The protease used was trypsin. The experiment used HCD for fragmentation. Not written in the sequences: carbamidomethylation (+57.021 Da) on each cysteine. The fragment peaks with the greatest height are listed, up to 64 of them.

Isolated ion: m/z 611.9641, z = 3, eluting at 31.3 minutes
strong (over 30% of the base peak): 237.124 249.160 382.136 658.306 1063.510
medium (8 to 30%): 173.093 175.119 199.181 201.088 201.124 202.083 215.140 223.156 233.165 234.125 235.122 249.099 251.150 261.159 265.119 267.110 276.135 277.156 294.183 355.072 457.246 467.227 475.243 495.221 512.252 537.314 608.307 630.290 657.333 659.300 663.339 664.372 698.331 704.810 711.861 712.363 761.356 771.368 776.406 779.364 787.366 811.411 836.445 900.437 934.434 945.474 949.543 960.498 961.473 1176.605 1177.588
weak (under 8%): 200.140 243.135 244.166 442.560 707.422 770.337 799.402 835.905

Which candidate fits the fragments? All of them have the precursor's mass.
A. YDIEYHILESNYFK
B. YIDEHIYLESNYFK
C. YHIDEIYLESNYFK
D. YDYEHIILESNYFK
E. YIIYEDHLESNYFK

The answer is B, YIDEHIYLESNYFK. b and y ions matched in the spectrum: 7 for A, 12 for B, 10 for C, 6 for D and 8 for E.

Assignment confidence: firm, 99%
Fragment matches: 294.183 [y2] | 457.246 [y3] | 787.366 [y6] | 900.437 [y7] | 1063.510 [y8] | 1176.605 [y9] | 657.333 [y10²⁺] | 779.364 [y12²⁺] | 835.905 [y13²⁺] | 277.156 [b2] | 771.368 [b6] | 934.434 [b7] | 770.337 [y6-NH3] | 249.160 [a2] | 382.136 [int DEH] | 495.221 [int IDEH]